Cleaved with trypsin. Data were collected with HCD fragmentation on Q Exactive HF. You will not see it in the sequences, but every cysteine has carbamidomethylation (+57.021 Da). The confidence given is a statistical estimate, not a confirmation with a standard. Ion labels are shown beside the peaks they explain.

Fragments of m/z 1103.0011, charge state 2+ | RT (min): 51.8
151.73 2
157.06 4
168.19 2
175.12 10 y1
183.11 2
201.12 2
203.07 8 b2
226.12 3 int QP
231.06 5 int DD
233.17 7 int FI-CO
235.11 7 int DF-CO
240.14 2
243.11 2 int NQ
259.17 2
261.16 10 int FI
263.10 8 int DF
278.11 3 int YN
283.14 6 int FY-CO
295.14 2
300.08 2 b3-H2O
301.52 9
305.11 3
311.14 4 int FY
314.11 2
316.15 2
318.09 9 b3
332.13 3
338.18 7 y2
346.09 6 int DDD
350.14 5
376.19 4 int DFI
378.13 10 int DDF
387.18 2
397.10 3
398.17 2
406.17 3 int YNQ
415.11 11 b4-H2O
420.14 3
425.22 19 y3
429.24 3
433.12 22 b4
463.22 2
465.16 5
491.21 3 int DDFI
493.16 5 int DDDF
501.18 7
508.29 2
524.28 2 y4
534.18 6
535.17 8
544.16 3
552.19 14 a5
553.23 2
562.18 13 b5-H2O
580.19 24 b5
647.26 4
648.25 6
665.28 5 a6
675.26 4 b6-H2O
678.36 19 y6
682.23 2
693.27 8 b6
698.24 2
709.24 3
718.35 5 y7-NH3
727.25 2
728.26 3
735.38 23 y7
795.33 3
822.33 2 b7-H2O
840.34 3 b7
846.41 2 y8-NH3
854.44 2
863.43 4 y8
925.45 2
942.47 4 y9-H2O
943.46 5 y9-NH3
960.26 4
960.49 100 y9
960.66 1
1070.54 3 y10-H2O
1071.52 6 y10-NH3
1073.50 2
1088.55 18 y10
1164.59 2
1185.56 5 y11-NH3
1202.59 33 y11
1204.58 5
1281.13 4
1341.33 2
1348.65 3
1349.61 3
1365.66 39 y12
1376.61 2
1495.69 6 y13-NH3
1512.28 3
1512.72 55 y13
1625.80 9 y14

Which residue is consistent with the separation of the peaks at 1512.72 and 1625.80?
Observed 113.08, residue mass 113.08, matched to leucine or isoleucine (L/I).

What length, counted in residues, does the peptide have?
The peptide has 19 residues.

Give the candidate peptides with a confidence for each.
SDDDFIFYNQPQGPGVSYR
Probability correct: 99%
Close rivals: -

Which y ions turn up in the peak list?
y1, y2, y3, y4, y6, y7, y8, y9, y10, y11, y12, y13 and y14.

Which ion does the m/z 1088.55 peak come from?
m/z 1088.55, ion y10, the last 10 residues (QPQGPGVSYR), charge 1+.

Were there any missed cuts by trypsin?
It has none.

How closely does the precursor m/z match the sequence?
A theoretical m/z of 1102.9978 puts the error at +3.0 ppm.